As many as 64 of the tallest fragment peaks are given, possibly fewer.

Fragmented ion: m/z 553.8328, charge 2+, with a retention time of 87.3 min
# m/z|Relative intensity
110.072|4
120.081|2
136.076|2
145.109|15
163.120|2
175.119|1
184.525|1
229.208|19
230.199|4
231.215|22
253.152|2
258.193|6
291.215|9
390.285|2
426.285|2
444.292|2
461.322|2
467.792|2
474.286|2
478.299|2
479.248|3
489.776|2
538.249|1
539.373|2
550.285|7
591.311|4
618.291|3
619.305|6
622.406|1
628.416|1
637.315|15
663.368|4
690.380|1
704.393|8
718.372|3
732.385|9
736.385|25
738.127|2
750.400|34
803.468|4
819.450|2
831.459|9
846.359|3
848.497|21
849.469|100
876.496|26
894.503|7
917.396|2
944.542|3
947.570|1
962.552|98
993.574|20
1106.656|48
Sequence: (itraq4)-IVSLAPEVL with a sodium ion in place of a proton (+21.982 Da) (unlocalised)
Match confidence: 0.90
Measured neutral mass: 1105.651 Da
Matched peaks: 145.11 = intact tag, 230.20 = a1, 258.19 = b1, 426.29 = b3-H2O, 444.29 = b3, 479.25 = y4, 539.37 = b4-H2O, 550.29 = y5, 628.42 = b5, 663.37 = y6, 732.39 = y7-H2O, 750.40 = y7, 831.46 = y8-H2O, 848.50 = a7, 849.47 = y8, 876.50 = b7, 1106.66 = precursor

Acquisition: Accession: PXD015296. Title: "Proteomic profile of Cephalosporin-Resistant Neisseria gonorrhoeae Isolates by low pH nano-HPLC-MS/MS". Sample from Neisseria gonorrhoeae. Conditions of this sample: material: cells; medium: GC agar; time: 20 h growth; extract: whole-cell lysate, tryptic peptides; itraq channels: reference strain ATCC 49226 (114) and three cephalosporin-resistant clinical isolates (115, 116, 117). Proteolytic enzyme: trypsin. The experiment used Q Exactive as its mass spectrometer.